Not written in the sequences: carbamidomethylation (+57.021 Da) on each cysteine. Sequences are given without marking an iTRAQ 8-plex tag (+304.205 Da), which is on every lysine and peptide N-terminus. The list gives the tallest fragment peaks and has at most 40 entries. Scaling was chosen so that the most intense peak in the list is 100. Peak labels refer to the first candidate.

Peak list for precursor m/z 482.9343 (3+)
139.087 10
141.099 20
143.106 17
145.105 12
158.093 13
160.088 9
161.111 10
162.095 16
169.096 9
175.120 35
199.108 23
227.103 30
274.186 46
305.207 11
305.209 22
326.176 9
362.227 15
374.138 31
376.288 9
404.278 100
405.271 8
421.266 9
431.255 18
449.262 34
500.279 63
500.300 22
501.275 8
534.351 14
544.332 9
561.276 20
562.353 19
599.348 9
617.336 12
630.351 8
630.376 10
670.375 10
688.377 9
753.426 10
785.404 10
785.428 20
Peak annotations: b1 (404.278), y4 (500.279), y2 (274.186), y1 (175.120), PEM(ox) internal (374.138), intact tag (305.209), y1-NH3 (158.093), y6 (670.375), b3 (630.376), y7-CH4SO (753.426), a1 (376.288), y5 (599.348)
Candidate sequences:
1. VPEM(ox)AVPEVR	99%
Modified residues: oxidation on M4 | Molecular formula: C56[13C]7H107N16[15N]O19S | Calculated mass: 1445.7855 Da | Error: -3.1 ppm | Backbone bonds with an ion: 7 of 9 | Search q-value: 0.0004 | Protein: PDZ domain-containing protein (PRX, A0ABI8AN13) | Stretches of unproven order: P2-E3, P7-E8

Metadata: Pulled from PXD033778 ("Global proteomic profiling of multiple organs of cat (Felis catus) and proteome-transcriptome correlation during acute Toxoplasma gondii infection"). Taxon: Felis catus. Conditions of this sample: time: 7 days post-infection. Digest: trypsin. Analysis was carried out on TripleTOF 5600.